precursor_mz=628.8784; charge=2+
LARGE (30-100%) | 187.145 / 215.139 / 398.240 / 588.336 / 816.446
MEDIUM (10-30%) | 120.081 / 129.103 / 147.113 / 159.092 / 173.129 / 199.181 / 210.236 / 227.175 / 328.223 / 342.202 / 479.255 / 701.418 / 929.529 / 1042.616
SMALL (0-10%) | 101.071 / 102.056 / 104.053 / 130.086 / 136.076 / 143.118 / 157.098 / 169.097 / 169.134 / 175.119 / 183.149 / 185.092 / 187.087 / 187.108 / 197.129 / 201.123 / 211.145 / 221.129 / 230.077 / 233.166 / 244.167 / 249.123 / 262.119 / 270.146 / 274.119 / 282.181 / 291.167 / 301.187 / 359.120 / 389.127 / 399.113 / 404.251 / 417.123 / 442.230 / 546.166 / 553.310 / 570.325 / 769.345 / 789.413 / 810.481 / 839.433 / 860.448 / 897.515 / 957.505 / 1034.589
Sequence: TILLDLPSIGSK
Probability: 0.99
Modified residues: none | Calculated monoisotopic mass: 1255.7388 Da | Precursor error: +2.8 ppm | Explained intensity: 62% | Order not fixed by the main ion series: T1-I2, P7-S8, G10-S11
Fragment ions: 147.113 y1 | 291.167 y3 | 404.251 y4 | 588.336 y6 | 701.418 y7 | 816.446 y8 | 929.529 y9 | 1042.616 y10 | 215.139 b2 | 328.223 b3 | 129.103 y1-H2O | 130.086 y1-NH3 | 570.325 y6-H2O | 197.129 b2-H2O | 187.145 a2 | 157.098 int. PS-CO | 173.129 int. SI-CO | 183.149 int. LP-CO | 185.092 int. PS | 199.181 int. IL-CO | 201.123 int. SI | 211.145 int. LP | 227.175 int. IL | 342.202 int. LLD | 442.230 int. PSIGS

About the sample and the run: Sample origin: Actinia fragacea. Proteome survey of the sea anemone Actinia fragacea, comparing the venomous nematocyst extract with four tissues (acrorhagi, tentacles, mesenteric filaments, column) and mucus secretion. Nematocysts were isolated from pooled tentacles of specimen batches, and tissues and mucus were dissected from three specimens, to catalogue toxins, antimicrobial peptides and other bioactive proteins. Conditions of this sample: extract: SDT buffer protein extract, trypsin digest. Proteolysis was carried out with trypsin. Instrument and fragmentation method: Q Exactive HF, HCD.